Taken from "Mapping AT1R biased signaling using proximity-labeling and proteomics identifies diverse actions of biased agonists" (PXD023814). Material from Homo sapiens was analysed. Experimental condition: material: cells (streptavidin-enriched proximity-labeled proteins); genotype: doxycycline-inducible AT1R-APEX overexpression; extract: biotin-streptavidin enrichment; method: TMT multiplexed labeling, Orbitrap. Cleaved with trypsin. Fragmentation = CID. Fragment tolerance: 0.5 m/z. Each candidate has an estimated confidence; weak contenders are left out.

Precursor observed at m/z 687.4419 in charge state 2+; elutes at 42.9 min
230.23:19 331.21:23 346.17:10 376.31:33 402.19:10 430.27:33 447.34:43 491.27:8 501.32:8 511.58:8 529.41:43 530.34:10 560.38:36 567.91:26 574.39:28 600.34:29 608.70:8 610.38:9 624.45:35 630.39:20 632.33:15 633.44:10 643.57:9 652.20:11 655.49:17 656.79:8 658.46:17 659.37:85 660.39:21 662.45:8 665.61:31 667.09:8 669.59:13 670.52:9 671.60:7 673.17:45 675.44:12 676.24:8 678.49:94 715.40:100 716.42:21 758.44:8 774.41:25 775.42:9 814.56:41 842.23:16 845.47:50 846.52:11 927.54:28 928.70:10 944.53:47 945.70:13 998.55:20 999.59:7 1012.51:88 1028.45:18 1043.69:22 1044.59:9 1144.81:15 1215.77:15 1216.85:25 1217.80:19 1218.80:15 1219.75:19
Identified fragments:
m/z 376.31: y1
m/z 447.34: y2
m/z 560.38: y3
m/z 659.37: y4
m/z 774.41: y5
m/z 845.47: y6
m/z 944.53: y7
m/z 1043.69: y8
m/z 331.21: b1
m/z 430.27: b2
m/z 529.41: b3
m/z 600.34: b4
m/z 715.40: b5
m/z 814.56: b6
m/z 927.54: b7
m/z 998.55: b8
m/z 402.19: a2
m/z 501.32: a3
m/z 678.49: parent-H2O²⁺
m/z 530.34: b3 isotope
m/z 660.39: y4 isotope
m/z 716.42: b5 isotope
m/z 775.42: y5 isotope
m/z 846.52: y6 isotope
m/z 928.70: b7 isotope
m/z 945.70: y7 isotope
m/z 999.59: b8 isotope
m/z 1044.59: y8 isotope
Hits:
#1 (+229.16)-TVVADVLAK(+229.16) (near certain, 99%)
Mods: a TMT 6/10/11-plex tag on the N-terminus and a TMT 6/10/11-plex tag on K9
Elemental formula: C57[13C]8H114N12[15N]2O17
Precursor mass error: -0.2 ppm
Backbone bonds with an ion: 8 of 8
Order not fixed by the main ion series: none